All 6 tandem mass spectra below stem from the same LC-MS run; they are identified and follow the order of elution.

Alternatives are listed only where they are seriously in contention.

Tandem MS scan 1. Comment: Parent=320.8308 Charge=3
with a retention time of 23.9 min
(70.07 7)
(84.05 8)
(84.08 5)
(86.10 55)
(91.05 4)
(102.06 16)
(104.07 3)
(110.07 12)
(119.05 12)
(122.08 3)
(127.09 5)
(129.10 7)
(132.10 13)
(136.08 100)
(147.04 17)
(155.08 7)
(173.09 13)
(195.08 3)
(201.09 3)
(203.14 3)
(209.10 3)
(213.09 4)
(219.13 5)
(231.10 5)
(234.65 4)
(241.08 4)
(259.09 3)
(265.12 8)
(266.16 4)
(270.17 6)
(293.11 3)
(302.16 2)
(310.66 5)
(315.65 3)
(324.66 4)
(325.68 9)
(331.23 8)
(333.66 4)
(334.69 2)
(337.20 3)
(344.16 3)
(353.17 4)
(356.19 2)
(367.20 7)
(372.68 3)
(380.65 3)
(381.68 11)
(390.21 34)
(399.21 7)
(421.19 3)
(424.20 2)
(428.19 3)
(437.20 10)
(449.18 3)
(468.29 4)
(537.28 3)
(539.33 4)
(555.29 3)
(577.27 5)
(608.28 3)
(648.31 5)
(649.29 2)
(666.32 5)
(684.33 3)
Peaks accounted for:
136.08 immonium Y
86.10 immonium L/I
390.21 y7-H2O++
102.06 immonium E
173.09 int. EA-CO
132.10 y1+
110.07 immonium H
325.68 y6-H2O++
265.12 a2+
84.05 immonium E-H2O
331.23 y3+
399.21 y7++
270.17 y5++
231.10 int. EE-CO
84.08 immonium K-NH3
539.33 y5+
468.29 y4+
266.16 int. HK
234.65 y4++
241.08 int. EE-H2O
293.11 b2+
201.09 int. EA
203.14 y2+
259.09 int. EE
337.20 int. AHK
209.10 int. AH
334.69 y6++
Proposed sequence: YEEAHKAL
Confidence: 0.99
Next best: nothing close

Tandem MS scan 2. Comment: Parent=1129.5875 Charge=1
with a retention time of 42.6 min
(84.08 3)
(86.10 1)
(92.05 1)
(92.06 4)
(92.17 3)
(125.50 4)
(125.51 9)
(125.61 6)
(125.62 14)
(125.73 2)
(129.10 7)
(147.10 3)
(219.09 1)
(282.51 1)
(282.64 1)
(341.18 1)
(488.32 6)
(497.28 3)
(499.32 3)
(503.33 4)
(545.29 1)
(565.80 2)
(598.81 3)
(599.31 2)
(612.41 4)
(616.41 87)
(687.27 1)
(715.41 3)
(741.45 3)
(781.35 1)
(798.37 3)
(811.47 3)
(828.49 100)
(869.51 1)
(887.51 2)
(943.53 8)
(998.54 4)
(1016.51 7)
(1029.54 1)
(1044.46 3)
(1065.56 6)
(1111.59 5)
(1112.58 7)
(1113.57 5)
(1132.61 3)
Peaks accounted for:
828.49 y7+
616.41 y5+
943.53 y8+
488.32 y4+
798.37 b7+
84.08 immonium K-NH3
811.47 y7-NH3+
497.28 int. PDKR
86.10 immonium L/I
781.35 b7-NH3+
341.18 int. PDK
Proposed sequence: GEDPDKRISI
Confidence: 0.99
Next best: nothing close
Probable co-eluting peptide: LEKKIEQEL [z=1] - b4+ 499.32, b5+ 612.41, b6+ 741.45, b7+ 869.51

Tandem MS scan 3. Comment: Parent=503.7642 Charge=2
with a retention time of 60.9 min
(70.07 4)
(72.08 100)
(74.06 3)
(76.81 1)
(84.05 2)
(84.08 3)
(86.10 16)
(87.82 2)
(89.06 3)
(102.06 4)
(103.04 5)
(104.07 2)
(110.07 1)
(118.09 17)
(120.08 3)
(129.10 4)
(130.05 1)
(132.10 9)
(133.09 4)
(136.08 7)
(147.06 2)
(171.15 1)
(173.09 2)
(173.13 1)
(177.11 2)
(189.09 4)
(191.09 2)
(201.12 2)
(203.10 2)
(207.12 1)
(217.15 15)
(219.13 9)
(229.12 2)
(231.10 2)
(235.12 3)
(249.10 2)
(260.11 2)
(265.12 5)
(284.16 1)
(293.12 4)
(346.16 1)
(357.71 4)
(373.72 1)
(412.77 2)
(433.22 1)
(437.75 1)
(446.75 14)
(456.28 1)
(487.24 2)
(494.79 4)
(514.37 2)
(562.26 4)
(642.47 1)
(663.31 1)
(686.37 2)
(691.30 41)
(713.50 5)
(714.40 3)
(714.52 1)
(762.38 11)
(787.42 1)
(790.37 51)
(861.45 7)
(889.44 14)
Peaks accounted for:
72.08 immonium V
790.37 b6+
691.30 b5+
118.09 y1+
217.15 y2+
889.44 b7+
762.38 a6+
861.45 a7+
562.26 b4+
102.06 immonium E
120.08 immonium F
201.12 int. EV-CO
84.05 immonium E-H2O
229.12 int. EV
433.22 b3+
663.31 a5+
346.16 b5++
Proposed sequence: REFEEVVV
Confidence: 0.98
Next best: nothing close

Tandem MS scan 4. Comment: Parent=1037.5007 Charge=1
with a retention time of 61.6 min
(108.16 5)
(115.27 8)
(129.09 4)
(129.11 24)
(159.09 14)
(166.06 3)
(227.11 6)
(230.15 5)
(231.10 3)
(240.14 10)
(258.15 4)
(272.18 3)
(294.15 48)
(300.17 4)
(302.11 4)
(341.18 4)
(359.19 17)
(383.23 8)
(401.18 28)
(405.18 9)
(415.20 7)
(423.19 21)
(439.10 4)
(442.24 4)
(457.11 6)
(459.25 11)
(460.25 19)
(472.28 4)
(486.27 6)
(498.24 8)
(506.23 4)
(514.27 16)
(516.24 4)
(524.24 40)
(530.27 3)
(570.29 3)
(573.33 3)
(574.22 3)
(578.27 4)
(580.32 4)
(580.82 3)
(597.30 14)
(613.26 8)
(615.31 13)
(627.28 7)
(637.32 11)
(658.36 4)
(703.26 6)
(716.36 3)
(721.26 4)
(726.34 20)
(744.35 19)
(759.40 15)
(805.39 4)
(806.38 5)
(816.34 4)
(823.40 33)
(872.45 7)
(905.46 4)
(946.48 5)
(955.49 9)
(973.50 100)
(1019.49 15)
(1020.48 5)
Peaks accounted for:
973.50 parent-CH4SO+
294.15 y2+
524.24 y4+
823.40 y6+
401.18 b3+
423.19 y3+
726.34 b6-H2O+
744.35 b6+
359.19 y3-CH4SO+
514.27 b4+
759.40 y6-CH4SO+
1019.49 parent-H2O+
597.30 b5-H2O+
615.31 b5+
637.32 y5+
405.18 y3-H2O+
415.20 int. DWL
872.45 b7+
486.27 a4+
1020.48 parent-NH3+
806.38 y6-NH3+
258.15 int. EK
805.39 y6-H2O+
300.17 int. WL
506.23 y4-H2O+
302.11 int. DW
472.28 int. LTEK
516.24 int. DWLT
573.33 y5-CH4SO+
716.36 a6+
272.18 int. WL-CO
Proposed sequence: VDWLTEKM(ox)
Confidence: 0.99
Next best: nothing close

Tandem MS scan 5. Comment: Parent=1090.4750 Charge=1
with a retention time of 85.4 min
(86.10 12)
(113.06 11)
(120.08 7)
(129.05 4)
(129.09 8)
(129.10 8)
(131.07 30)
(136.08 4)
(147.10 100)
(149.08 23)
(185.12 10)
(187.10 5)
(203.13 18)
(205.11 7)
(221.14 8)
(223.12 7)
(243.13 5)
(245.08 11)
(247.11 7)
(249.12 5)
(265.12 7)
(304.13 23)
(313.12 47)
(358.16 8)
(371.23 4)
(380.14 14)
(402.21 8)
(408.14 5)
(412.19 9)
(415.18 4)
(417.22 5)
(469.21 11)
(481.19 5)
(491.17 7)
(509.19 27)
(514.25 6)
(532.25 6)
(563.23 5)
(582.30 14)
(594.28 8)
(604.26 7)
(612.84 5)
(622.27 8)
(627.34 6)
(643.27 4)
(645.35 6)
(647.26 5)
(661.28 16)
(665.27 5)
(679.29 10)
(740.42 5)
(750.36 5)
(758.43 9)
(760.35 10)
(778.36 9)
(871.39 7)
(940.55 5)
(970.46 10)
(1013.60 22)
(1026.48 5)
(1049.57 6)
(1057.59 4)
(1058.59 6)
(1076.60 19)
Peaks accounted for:
313.12 y2+
509.19 b4+
304.13 int. GVM(ox)
661.28 b6-H2O+
582.30 y5+
380.14 b3+
86.10 immonium L/I
469.21 y4+
760.35 b7-H2O+
679.29 b6+
412.19 y3+
778.36 b7+
358.16 int. DEI
594.28 a5+
622.27 b5+
265.12 b2+
491.17 b4-H2O+
604.26 b5-H2O+
120.08 immonium F
249.12 y2-CH4SO+
417.22 int. IGVM(ox)
408.14 int. YDE
750.36 a7+
1026.48 parent-CH4SO+
481.19 a4+
415.18 int. DEIG
136.08 immonium Y
Proposed sequence: TYDEIGVM(ox)F
Confidence: 0.99
Next best: nothing close

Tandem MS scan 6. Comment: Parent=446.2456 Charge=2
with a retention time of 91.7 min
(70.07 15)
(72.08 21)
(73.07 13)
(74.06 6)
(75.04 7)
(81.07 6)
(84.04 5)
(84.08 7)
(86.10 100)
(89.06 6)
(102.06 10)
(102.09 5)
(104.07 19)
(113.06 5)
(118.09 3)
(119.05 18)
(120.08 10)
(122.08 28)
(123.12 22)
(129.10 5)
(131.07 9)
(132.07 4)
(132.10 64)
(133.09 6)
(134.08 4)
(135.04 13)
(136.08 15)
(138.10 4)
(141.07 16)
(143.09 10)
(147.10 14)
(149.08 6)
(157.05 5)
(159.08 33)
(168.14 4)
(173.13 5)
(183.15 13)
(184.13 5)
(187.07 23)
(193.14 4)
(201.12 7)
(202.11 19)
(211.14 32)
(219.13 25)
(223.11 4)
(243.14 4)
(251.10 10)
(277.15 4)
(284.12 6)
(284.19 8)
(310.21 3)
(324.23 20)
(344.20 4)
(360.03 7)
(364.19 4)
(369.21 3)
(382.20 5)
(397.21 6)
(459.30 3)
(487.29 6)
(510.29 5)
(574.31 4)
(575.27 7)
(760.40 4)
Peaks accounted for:
86.10 immonium L/I
132.10 y1+
159.08 a2+
211.14 int. PL
219.13 y2+
187.07 b2+
324.23 int. PLI
136.08 immonium Y
70.07 immonium P
183.15 int. PL-CO
251.10 int. YS
102.06 immonium E
201.12 y2-H2O+
487.29 int. PLIY
284.12 b3+
397.21 b4+
510.29 b5+
84.04 immonium E-H2O
382.20 y3+
760.40 b7+
277.15 int. IY
223.11 int. YS-CO
364.19 y3-H2O+
369.21 a4+
Proposed sequence: GEPLIYSL
Confidence: 0.99
Next best: nothing close

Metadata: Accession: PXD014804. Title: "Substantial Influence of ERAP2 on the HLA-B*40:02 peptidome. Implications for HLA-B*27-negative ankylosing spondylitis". Sample organism: Homo sapiens. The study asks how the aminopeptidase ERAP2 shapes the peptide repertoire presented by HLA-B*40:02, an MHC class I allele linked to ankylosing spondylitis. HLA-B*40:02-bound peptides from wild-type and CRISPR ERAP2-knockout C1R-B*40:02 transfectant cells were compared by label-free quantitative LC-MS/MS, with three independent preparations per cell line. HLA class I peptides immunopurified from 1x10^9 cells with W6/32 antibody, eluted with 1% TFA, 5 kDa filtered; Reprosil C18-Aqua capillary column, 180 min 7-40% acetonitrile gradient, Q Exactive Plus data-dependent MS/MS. Conditions of this sample: strain: HMy2.C1R transfected with HLA-B*40:02; material: B lymphoblastoid cells; extract: HLA class I-bound peptides (W6/32 immunoaffinity, acid elution). The samples were not digested with a protease. The experiment used HCD for fragmentation.